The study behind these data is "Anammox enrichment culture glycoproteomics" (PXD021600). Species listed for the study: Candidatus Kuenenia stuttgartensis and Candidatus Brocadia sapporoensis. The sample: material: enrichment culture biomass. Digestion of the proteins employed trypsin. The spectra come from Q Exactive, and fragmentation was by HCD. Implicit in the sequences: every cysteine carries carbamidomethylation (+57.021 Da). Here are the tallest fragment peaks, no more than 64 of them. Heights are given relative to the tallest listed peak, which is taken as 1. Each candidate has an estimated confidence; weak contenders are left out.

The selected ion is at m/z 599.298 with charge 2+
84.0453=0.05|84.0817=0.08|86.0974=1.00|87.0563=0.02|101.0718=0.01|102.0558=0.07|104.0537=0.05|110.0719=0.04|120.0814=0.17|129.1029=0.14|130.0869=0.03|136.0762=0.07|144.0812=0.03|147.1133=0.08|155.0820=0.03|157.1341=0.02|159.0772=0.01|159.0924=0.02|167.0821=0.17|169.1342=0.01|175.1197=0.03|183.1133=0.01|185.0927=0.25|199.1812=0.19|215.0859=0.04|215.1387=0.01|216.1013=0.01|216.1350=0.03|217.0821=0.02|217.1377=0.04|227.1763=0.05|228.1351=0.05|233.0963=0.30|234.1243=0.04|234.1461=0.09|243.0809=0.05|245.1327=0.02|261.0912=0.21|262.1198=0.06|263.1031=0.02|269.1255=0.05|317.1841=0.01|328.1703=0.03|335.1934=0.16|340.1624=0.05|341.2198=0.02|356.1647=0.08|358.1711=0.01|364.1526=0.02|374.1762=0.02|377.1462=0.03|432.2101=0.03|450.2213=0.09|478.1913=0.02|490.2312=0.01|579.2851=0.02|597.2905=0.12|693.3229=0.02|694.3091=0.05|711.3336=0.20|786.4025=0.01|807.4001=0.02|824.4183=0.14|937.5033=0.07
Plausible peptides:
#1 EMLLNFDTSK | 0.99
Matched intensity: 79%; Bonds covered: 8 of 9; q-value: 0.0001; Source protein: Uncharacterized protein (KsCSTR_42190, Q1PXG4); Location: 49-58; Precursor neutral mass: 1196.581 Da; Order not fixed by the main ion series: E1-M2
Fragment assignments: y1 (147.1133), y2 (234.1461), y3 (335.1934), y4 (450.2213), y5 (597.2905), y6 (711.3336), y7 (824.4183), y8 (937.5033), b2 (261.0912), b3 (374.1762), y1-H2O (129.1029), y1-NH3 (130.0869), y2-H2O (216.1350), y3-H2O (317.1841), y4-H2O (432.2101), y5-H2O (579.2851), y6-H2O (693.3229), y6-NH3 (694.3091), b2-H2O (243.0809), a1 (102.0558), a2 (233.0963), internal LL-CO (199.1812), internal DT (217.0821), internal ML-CO (217.1377), internal LL (227.1763), internal LN (228.1351), internal NF-CO (234.1243), internal ML (245.1327), internal NF (262.1198), internal FD (263.1031), internal LLN (341.2198), internal FDT (364.1526), internal NFD (377.1462), internal NFDT (478.1913), internal LNFD (490.2312), immonium E-H2O (84.0453), immonium K-NH3 (84.0817), immonium L/I (86.0974), immonium N (87.0563), immonium M (104.0537), immonium F (120.0814)